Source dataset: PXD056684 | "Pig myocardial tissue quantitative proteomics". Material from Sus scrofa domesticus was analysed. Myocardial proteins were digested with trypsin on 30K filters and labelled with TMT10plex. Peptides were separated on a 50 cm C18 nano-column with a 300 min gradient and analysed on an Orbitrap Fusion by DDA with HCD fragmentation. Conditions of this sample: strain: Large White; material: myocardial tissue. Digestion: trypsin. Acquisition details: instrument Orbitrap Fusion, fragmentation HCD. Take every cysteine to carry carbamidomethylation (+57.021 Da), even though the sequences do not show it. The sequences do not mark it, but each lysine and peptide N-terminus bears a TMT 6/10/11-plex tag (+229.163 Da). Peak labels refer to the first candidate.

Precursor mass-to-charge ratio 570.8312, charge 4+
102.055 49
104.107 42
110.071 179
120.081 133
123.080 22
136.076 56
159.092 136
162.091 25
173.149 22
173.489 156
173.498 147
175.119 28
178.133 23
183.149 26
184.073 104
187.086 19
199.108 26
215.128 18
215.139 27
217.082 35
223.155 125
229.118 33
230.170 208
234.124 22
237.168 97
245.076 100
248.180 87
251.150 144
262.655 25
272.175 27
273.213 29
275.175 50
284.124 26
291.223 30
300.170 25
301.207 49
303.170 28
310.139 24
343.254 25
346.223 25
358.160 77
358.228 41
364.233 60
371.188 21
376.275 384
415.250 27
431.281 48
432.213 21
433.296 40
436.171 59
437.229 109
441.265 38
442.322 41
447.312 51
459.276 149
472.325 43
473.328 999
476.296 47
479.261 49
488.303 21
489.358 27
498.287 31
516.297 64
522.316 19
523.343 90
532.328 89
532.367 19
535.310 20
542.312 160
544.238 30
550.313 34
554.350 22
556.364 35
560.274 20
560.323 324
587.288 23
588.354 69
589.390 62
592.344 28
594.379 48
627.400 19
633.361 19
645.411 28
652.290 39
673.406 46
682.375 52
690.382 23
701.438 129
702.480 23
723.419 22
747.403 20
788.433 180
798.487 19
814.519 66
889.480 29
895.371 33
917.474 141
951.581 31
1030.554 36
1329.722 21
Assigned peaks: 102.055 Imm-E, 110.071 Imm-H, 159.092 Imm-W, 215.139 internal TL, 217.082 internal DE-CO, 223.155 internal LH-CO, 229.118 internal LD, 230.170 cleaved tag, 237.168 y2 2+, 245.076 internal DE, 251.150 internal LH, 272.175 internal IW-CO, 273.213 a1, 300.170 internal IW, 301.207 b1, 358.160 internal LDE, 358.228 b2, 364.233 internal LHI, 376.275 y1, 431.281 a3, 437.229 internal WLH, 441.265 b3-H2O, 459.276 b3, 473.328 y2, 476.296 y6 2+, 479.261 internal HILD, 532.328 a4, 542.312 b4-H2O, 544.238 internal DEIW, 550.313 internal IWLH, 560.323 b4, 588.354 y3, 645.411 a5, 673.406 b5, 701.438 y4, 788.433 b6, 814.519 y5, 889.480 a7, 917.474 b7, 951.581 y6, 1030.554 b8, 1329.722 b10
Putative peptide: AGTTLDEIWLHILDPK
P(correct): 99%
Calculated monoisotopic mass: 2279.2931 Da